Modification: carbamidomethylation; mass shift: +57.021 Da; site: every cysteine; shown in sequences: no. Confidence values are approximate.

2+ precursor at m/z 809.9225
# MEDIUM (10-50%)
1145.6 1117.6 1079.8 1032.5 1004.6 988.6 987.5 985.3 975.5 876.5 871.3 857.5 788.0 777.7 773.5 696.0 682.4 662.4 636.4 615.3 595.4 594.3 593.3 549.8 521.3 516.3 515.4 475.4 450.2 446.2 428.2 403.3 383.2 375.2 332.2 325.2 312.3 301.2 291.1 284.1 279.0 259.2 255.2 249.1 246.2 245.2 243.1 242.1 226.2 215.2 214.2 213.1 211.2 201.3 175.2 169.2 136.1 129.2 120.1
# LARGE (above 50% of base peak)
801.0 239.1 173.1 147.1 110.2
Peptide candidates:
1. HTNYVQGANIAGFVK | very high, 99%
Modifications: none | Formula: C73H111N21O21 | Calculated mass: 1617.8263 Da | Share of listed intensity explained: 40% | Cleavages seen: 10 of 14 | Neutral mass: 1617.830 Da
Annotated peaks:
ion	m/z
prec-H2O++	801.0
b2	239.1
y1	147.1
immonium Y	136.1
b5	615.3
y1-H2O	129.2
y9	876.5
immonium F	120.1
b9	985.3
y2	246.2
b4	516.3
y5	521.3
b10++	549.8
b8	871.3
a3	325.2
y10	1004.6
y4	450.2
a2	211.2
y3-H2O	375.2
y10-NH3	987.5

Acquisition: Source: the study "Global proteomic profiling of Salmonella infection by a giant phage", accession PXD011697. Sample species: Salmonella phage SPN3US. The sample: material: cells; medium: M9CA medium with glucose. The peptides result from digestion with trypsin. Source instrument: Orbitrap Fusion Lumos. MS2 resolution: low (0.5 m/z tolerance).